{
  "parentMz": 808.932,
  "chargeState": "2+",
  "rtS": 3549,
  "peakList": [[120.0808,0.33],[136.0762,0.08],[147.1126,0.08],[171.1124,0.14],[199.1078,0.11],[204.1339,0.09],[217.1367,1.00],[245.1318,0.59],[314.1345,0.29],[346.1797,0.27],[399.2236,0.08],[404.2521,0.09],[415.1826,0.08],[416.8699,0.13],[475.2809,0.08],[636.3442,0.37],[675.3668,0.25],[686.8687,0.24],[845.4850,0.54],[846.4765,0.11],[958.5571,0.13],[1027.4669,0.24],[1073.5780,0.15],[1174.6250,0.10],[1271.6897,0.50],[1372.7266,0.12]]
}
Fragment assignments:
mz,ion
147.1126,y1 +K
204.1339,y2 +G
404.2521,y4 +SL
475.2809,y5 +A
675.3668,y7 +EA
958.5571,y10 +IGI
1073.5780,y11 +D
1174.6250,y12 +T
1271.6897,y13 +P
636.3442,y13++
1372.7266,y14 +T
686.8687,y14++
245.1318,b2 +MI
346.1797,b3 +T
217.1367,a2
171.1124,internal IG
199.1078,internal TP
314.1345,internal PTD
399.2236,internal DIGI
415.1826,internal TPTD
Putative peptide: MITPTDIGIEAASLGK, secure
Modifications: none
Calculated monoisotopic mass: 1615.8491 Da
From protein: 27S pre-rRNA (guanosine(2922)-2'-O)-methyltransferase (SPB1, P25582)
Residues the ladder does not order: M1-I2, I7-I9, E10-A11, S13-L14

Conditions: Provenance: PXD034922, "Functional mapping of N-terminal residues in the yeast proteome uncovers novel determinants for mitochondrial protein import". Organism(s): Saccharomyces cerevisiae. The proteins underwent trypsin digestion. The peptide ions were fragmented by HCD; the mass spectrometer was Q Exactive.